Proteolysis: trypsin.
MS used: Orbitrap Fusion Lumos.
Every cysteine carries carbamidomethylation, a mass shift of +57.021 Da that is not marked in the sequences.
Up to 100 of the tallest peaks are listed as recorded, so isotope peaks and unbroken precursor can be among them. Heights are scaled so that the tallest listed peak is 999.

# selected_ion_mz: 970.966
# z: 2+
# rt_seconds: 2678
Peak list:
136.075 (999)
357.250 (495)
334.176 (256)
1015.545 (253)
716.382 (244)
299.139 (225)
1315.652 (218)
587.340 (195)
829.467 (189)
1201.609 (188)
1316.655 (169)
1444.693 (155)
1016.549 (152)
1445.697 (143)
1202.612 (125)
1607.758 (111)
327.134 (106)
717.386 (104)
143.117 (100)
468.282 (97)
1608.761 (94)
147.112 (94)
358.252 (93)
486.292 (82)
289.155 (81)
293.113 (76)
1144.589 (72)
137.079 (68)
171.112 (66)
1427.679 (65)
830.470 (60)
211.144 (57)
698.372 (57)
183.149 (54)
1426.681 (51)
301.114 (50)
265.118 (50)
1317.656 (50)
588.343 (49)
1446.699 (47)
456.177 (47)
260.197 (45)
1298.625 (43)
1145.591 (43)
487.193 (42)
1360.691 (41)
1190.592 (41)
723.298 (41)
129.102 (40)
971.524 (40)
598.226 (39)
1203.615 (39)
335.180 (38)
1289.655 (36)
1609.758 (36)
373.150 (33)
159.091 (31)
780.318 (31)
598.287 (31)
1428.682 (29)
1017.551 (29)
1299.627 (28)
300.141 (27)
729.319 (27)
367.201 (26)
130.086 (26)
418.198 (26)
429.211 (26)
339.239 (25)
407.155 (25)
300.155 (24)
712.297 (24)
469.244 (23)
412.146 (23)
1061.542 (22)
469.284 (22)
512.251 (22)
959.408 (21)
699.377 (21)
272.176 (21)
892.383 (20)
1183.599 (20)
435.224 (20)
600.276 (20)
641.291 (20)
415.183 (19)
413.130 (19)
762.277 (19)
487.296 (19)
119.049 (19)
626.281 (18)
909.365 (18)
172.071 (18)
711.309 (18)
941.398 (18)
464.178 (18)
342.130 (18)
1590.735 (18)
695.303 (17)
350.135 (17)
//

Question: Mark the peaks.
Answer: y1+ +K (147.112); y2+ +L (260.197); y3+ +P (357.250); y4+ +E (486.292); y5+ +T (587.340); y6+ +E (716.382); y7+ +I (829.467); y8+ +W (1015.545); y9+ +E (1144.589); y10+ +G (1201.609); y11+ +N (1315.652); y12+ +E (1444.693); y13+ +Y (1607.758); b2+ +GL (171.112); b3+ +Y (334.176); b5+ +YE (626.281); y1-H2O+ (129.102); y1-NH3+ (130.086); y3-H2O+ (339.239); y4-H2O+ (468.282); y6-H2O+ (698.372); y10-H2O+ (1183.599); y11-NH3+ (1298.625); y12-H2O+ (1426.681); y12-NH3+ (1427.679); y13-NH3+ (1590.735); b6-NH3+ (723.298); b7-NH3+ (780.318); b8-NH3+ (909.365); a2+ (143.117); a5+ (598.287); internal NG (172.071); internal PL-CO (183.149); internal PL (211.144); internal YE-CO (265.118); internal YE (293.113); internal YY-CO (299.139); internal ENG (301.114); internal YY (327.134); internal GEW (373.150); internal YEN (407.155); internal EWI (429.211); internal YYE (456.177); internal YENG (464.178); internal NGEW (487.193); imm Y (136.075); imm W (159.091); imm Y M+1 (137.079); internal YY-CO M+1 (300.141); b3+ M+1 (335.180); y3+ M+1 (358.252); y4-H2O+ M+1 (469.284); y4+ M+1 (487.296); y5+ M+1 (588.343); y6-H2O+ M+1 (699.377); y6+ M+1 (717.386); y7+ M+1 (830.470); y8+ M+1 (1016.549); y8+ M+2 (1017.551); y9+ M+1 (1145.591); y10+ M+1 (1202.612); y10+ M+2 (1203.615); y11-NH3+ M+1 (1299.627); y11+ M+1 (1316.655); y11+ M+2 (1317.656); y12-NH3+ M+1 (1428.682); y12+ M+1 (1445.697); y12+ M+2 (1446.699); y13+ M+1 (1608.761); y13+ M+2 (1609.758)

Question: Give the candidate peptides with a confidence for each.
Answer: GLYYENGEWIETEPLK
Posterior probability: 99%

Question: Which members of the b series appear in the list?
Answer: b2, b3 and b5.